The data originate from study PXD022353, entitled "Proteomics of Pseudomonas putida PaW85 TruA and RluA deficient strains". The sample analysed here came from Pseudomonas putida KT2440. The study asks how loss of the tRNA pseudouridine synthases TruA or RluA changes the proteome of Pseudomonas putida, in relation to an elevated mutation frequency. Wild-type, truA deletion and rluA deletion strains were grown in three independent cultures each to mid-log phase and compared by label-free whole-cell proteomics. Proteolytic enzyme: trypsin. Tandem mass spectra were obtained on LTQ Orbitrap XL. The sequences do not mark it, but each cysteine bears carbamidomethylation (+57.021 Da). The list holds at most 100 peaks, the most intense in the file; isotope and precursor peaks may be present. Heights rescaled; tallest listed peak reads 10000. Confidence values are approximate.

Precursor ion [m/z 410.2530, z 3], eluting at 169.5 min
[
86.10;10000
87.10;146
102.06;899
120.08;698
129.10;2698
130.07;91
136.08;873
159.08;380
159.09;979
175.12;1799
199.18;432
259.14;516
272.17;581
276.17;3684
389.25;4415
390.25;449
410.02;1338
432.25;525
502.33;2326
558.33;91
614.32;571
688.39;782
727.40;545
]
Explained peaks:
175.12  y_1 +R
276.17  y_2 +T
389.25  y_3 +I
502.33  y_4 +L
688.39  y_6 +GE
558.33  y_9^2 +KWL
727.40  b_6
259.14  y_2-NH3
86.10  imm L/I
102.06  imm E
159.09  imm W
87.10  imm L/I+i
390.25  y_3+i
ID: LKWLGELITR
Reliability: 0.98
Mods: none; Calculated monoisotopic mass: 1227.7339 Da; Mass error: +2.6 ppm; Bond coverage: 6 of 9; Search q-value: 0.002; Taxon: Pseudomonas putida; Neutral mass: 1227.737 Da; Order not fixed by the main ion series: K2-L4, G5-E6